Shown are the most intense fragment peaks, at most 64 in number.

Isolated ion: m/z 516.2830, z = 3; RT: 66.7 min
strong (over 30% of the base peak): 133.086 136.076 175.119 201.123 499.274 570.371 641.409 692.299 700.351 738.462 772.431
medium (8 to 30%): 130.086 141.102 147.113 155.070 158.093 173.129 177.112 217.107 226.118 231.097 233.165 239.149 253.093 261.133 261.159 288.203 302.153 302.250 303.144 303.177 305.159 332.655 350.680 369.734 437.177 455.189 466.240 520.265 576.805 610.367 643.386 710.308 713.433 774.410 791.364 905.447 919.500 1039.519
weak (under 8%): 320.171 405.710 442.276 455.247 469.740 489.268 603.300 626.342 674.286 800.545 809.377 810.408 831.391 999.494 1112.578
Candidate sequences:
  DHTTPGTVPAGPLRK 0.99
Modifications: none
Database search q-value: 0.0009
Protein match: Zinc finger protein 516 (Znf516, Q7TSH3)
Location: 1141-1155
Organism: Mus musculus
Residues the ladder does not order: D1-H2, P5-T7, G11-R14
Fragment assignments:
738.46,y7
641.41,y6
570.37,y5
692.30,b7-H2O
369.73,y7^2+
253.09,b2
455.19,b4
147.11,y1
437.18,b4-H2O
130.09,y1-NH3
710.31,b7
226.12,int. PAG
791.36,b8-H2O
809.38,b8

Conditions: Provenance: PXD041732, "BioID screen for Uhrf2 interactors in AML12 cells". The sample was taken from Mus musculus. Recorded for this sample: strain: AML12; material: hepatocyte cell line cells; genotype: doxycycline-inducible Uhrf2-BioID; treatment: doxycycline + MG-132; dose: doxycycline 10 ug/ml, MG-132 5 uM; medium: DMEM, 10% FBS, 1% penicillin/streptomycin, 50 uM biotin; extract: streptavidin pull-down of biotinylated proteins. Enzyme: trypsin. Spectra were acquired on Q Exactive HF.